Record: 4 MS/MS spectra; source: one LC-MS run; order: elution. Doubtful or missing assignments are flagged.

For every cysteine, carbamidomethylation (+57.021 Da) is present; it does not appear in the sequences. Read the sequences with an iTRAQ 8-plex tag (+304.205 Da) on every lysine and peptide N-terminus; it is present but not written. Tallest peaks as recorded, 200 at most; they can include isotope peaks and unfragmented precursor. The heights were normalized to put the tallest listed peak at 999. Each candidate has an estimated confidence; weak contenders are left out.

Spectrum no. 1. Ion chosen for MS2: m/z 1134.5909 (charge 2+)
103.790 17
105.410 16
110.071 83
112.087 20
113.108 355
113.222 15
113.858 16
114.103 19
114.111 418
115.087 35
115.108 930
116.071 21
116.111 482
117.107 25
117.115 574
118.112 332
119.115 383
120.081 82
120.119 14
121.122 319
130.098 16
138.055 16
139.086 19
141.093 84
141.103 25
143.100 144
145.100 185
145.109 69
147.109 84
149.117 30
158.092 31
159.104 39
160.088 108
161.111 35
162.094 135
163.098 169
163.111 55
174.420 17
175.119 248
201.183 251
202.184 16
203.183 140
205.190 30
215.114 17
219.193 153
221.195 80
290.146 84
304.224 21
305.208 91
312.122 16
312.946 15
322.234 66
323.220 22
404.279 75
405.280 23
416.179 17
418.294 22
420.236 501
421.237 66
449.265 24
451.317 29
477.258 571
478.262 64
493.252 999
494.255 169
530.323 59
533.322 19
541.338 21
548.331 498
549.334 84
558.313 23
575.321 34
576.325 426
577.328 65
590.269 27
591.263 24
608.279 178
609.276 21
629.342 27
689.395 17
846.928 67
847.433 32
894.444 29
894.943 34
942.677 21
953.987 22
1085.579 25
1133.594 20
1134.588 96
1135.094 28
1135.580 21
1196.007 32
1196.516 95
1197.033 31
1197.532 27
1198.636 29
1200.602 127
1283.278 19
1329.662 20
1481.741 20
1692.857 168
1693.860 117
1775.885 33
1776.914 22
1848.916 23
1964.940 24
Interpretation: DGVPGGPGETGKN[Deamidated]GGFGR - 80%
Peak labels:
112.087: imm R-NH3
113.108: reporter
114.103: reporter
114.111: reporter
115.108: reporter
116.111: reporter
117.107: reporter
117.115: reporter
118.112: reporter
119.115: reporter
120.119: reporter
121.122: reporter
158.092: y1-NH3
175.119: y1
215.114: y2-NH3
305.208: whole tag
420.236: b1
421.237: b1 iso1
449.265: a2
477.258: b2
478.262: b2 iso1
493.252: y5
494.255: y5 iso1
548.331: a3
549.334: a3 iso1
558.313: b3-H2O
576.325: b3
577.328: b3 iso1
591.263: y6-NH3
608.279: y6
846.928: y15++
847.433: y15++ iso1
1134.588: precursor++
1135.094: precursor++ iso1
1198.636: y9
1481.741: y12
1692.857: y15
1693.860: y15 iso1
1848.916: y17

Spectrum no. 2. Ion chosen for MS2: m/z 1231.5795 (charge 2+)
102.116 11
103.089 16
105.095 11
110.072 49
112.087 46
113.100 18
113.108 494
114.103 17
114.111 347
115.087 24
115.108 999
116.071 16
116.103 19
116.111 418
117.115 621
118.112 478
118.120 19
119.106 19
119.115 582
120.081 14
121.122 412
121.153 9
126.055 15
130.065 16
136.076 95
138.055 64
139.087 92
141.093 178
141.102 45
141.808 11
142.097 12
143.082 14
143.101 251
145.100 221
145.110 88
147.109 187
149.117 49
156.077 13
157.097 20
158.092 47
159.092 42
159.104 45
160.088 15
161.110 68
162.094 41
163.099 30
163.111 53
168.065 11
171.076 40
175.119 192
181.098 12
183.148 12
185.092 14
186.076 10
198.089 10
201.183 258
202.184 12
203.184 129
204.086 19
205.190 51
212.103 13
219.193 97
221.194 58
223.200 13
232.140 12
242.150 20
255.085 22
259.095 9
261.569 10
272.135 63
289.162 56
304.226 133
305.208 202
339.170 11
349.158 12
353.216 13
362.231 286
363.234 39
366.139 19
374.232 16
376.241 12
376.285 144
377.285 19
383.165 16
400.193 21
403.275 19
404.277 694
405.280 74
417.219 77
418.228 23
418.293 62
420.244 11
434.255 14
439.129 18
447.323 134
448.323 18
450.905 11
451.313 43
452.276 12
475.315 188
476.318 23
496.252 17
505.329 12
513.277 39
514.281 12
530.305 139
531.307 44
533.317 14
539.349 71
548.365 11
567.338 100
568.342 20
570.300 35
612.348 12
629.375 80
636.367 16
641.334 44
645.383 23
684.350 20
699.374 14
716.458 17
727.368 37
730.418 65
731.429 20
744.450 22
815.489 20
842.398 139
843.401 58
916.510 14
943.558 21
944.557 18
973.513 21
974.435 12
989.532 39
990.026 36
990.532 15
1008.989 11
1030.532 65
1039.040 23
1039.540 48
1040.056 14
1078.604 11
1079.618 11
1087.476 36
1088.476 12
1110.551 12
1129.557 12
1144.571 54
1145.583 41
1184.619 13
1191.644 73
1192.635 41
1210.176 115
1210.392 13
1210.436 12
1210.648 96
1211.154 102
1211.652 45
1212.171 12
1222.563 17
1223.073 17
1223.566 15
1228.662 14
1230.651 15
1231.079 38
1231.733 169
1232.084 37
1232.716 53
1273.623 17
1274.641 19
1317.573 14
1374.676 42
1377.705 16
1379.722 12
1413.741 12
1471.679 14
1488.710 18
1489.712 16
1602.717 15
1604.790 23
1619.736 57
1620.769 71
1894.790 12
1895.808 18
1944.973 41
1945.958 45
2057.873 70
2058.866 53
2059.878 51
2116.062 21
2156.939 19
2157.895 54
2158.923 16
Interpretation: VYCDMNTENGGWTVIQNR with an M+1 precursor - 99%
Calculated monoisotopic mass: 2460.1469 Da
Source protein: Fibrinogen beta chain (FGB, P02675)
Peak labels:
112.087: imm R-NH3
113.108: reporter
114.103: reporter
114.111: reporter
115.108: reporter
116.103: reporter
116.111: reporter
117.115: reporter
118.112: reporter
118.120: reporter
119.106: reporter
119.115: reporter
121.122: reporter
136.076: imm Y
158.092: y1-NH3
159.092: imm W
175.119: y1
272.135: y2-NH3
289.162: y2
376.285: a1
377.285: a1 iso1
400.193: y3-NH3
404.277: b1
405.280: b1 iso1
417.219: y3
439.129: int(YCD)
513.277: y4-NH3
514.281: y4-NH3 iso1
530.305: y4
531.307: y4 iso1
539.349: a2
567.338: b2
568.342: b2 iso1
612.348: y5-NH3
629.375: y5
699.374: a3
727.368: b3
730.418: y6
842.398: b4
843.401: b4 iso1
916.510: y7
973.513: y8
1030.532: y9
1087.476: b6
1088.476: b6 iso1
1144.571: y10
1145.583: y10 iso1
1222.563: precursor-NH3++
1223.073: precursor-NH3++ iso1
1223.566: precursor-NH3++ iso2
1231.079: precursor++
1273.623: y11
1317.573: b8
1374.676: y12
1471.679: y13-NH3
1488.710: y13
1489.712: y13 iso1
1602.717: y14-NH3
1619.736: y14
1894.790: y16
1895.808: y16 iso1
2057.873: y17
2058.866: y17 iso1
2059.878: y17 iso2

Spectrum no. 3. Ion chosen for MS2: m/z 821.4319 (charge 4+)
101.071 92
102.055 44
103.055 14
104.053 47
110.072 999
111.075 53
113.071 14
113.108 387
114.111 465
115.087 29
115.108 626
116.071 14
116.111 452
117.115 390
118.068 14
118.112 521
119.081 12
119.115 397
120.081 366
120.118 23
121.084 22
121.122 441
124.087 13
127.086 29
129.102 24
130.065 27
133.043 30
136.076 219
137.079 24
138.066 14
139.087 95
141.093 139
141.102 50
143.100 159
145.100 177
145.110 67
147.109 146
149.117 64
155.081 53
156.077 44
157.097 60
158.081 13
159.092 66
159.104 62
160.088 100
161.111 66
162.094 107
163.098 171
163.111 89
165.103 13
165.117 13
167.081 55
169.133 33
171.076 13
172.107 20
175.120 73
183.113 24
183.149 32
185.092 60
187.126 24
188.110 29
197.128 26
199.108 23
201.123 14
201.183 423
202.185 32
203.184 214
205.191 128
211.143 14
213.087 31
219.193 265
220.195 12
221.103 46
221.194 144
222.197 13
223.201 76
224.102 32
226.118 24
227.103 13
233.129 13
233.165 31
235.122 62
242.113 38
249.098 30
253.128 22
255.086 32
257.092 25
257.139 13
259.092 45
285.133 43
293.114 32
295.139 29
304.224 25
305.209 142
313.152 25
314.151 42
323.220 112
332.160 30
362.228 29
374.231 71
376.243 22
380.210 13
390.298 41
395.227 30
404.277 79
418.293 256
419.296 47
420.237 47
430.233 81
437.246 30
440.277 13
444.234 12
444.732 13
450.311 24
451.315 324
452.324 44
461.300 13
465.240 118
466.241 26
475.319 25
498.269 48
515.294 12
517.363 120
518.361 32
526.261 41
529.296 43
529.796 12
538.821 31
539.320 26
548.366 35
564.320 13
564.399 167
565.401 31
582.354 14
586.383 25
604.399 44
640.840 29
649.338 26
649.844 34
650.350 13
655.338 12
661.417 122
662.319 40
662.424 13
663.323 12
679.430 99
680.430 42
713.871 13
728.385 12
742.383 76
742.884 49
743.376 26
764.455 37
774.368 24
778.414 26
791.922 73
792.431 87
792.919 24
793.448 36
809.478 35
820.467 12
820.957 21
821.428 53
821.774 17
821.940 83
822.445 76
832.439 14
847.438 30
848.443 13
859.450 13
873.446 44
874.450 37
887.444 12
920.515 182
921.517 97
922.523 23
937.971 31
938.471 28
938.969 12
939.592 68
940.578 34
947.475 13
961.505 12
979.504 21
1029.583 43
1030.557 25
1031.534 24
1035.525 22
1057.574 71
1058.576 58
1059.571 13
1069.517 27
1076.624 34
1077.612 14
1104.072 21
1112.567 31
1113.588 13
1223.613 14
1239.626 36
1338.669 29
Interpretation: LVSGMQHPGSAGGVYETTQHFIDIK with an M+2 precursor - 80% / LVSGMQHPGSAGGVYETTQ[Deamidated]HFIDIK with an M+1 precursor - 15%
A deamidated peptide is hard to tell from a heavier isotope of the unmodified one.
Source protein: Protein ERGIC-53 (LMAN1, P49257)
Peak labels, taking the likeliest candidate:
101.071: imm Q
102.055: imm E
104.053: imm M
110.072: imm H
111.075: imm H iso1
113.108: reporter
114.111: reporter
115.108: reporter
116.111: reporter
117.115: reporter
118.112: reporter
119.115: reporter
120.118: reporter
121.122: reporter
136.076: imm Y
137.079: imm Y iso1
224.102: int(PGS-H2O)
242.113: int(PGS)
313.152: int(PGSA)
390.298: a1
418.293: b1
419.296: b1 iso1
451.315: y1
517.363: b2
529.296: b7++
529.796: b7++ iso1
538.821: y6++
539.320: y6++ iso1
564.399: y2
565.401: y2 iso1
586.383: b3-H2O
604.399: b3
640.840: b10-H2O++
649.844: b10++
650.350: b10++ iso1
661.417: b4
662.424: b4 iso1
679.430: y3
680.430: y3 iso1
713.871: b12++
742.383: b13++
742.884: b13++ iso1
791.922: b14++
873.446: b15++
920.515: b6
921.517: b6 iso1
922.523: b6 iso2
937.971: b16++
938.471: b16++ iso1
938.969: b16++ iso2
939.592: y5
979.504: b17-H2O++
1029.583: a7
1035.525: y16++
1057.574: b7
1058.576: b7 iso1
1059.571: b7 iso2
1076.624: y6
1104.072: y18-NH3++
1112.567: y18++

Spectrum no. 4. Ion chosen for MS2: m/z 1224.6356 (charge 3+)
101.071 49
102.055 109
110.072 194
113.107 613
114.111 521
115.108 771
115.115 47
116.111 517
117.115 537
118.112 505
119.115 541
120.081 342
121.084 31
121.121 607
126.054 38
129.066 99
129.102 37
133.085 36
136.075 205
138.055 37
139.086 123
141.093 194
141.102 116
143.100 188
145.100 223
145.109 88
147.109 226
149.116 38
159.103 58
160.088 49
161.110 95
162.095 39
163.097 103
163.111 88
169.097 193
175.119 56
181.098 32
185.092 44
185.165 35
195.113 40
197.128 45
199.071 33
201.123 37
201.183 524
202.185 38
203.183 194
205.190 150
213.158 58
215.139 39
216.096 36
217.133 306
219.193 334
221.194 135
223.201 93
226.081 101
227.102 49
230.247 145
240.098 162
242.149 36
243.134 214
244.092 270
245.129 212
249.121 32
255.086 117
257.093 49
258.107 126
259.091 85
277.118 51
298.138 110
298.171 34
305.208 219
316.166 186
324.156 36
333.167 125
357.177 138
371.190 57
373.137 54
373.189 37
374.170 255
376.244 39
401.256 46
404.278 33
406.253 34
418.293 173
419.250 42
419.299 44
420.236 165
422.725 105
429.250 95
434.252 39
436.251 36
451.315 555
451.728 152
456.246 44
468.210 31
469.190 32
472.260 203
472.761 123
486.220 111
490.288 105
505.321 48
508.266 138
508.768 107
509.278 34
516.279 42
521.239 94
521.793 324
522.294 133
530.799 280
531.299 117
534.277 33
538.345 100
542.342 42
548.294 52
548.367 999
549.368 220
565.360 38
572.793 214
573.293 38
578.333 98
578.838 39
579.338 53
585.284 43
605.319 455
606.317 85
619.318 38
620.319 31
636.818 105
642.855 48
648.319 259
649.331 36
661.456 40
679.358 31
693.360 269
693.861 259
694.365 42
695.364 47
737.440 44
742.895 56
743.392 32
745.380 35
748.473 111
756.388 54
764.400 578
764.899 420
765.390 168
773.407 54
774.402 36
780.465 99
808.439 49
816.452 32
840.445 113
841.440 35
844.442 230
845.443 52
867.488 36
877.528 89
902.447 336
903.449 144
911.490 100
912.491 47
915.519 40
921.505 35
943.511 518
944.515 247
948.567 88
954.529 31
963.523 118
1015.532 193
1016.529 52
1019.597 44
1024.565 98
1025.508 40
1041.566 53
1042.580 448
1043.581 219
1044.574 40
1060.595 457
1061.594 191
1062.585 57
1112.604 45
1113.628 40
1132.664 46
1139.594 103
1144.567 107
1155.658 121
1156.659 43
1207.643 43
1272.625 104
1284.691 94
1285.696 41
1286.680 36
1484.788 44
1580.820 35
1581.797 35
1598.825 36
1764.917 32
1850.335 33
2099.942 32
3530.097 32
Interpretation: DNNPVVVLENELMYGVPFEFPPEAQSK with an M+1 precursor - 90%
Calculated monoisotopic mass: 3669.8850 Da
Source protein: Pyruvate dehydrogenase E1 component subunit beta, mitochondrial (PDHB, P11177)
Peak labels:
101.071: imm Q
102.055: imm E
113.107: reporter
114.111: reporter
115.108: reporter
115.115: reporter
116.111: reporter
117.115: reporter
118.112: reporter
119.115: reporter
121.121: reporter
136.075: imm Y
298.138: int(PEA)
305.208: whole tag
357.177: int(LEN)
374.170: int(ELM)
420.236: b1
451.315: y1
521.239: int(PFEF)
521.793: y7-H2O++
522.294: y7-H2O++ iso1
530.799: y7++
531.299: y7++ iso1
534.277: b2
538.345: y2
648.319: b3
737.440: y4
745.380: b4
816.452: a5
840.445: y12++
844.442: b5
845.443: b5 iso1
915.519: a6
943.511: b6
944.515: b6 iso1
963.523: y6
1024.565: b7-H2O
1042.580: b7
1043.581: b7 iso1
1060.595: y7
1061.594: y7 iso1
1155.658: b8
1156.659: b8 iso1
1207.643: y8
1284.691: b9
1285.696: b9 iso1
1580.820: y11

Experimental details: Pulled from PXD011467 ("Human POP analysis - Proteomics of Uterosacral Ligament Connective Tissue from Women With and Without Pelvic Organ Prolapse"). Material from Homo sapiens was analysed. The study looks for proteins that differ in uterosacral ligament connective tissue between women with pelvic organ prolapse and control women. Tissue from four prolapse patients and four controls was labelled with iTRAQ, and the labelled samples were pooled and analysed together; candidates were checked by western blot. Recorded for this sample: material: uterosacral ligament connective tissue. Peptides were generated by digestion with trypsin. Tandem mass spectra were obtained on Q Exactive.